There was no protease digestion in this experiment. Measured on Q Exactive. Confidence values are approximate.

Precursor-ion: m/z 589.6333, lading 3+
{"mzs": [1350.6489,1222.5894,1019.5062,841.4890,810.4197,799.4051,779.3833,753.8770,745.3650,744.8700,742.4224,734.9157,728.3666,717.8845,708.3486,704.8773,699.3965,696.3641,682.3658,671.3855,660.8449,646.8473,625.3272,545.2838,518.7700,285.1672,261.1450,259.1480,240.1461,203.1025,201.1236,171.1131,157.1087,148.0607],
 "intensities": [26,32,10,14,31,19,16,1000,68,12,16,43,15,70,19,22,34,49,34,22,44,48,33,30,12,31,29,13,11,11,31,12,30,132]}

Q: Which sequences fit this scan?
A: RQPYYATRVNAADIE
Confidence in the match: firm, 99%

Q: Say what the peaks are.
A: y1 148.0607; y2 261.1450; b2 285.1672; b4 545.2838; b5 708.3486; b6 779.3833; b8^2 518.7700; b10^2 625.3272; b11^2 660.8449; b12^2 696.3641; b13^2 753.8770; b14^2 810.4197; b8-17 1019.5062; b13-18^2 744.8700; b13-17^2 745.3650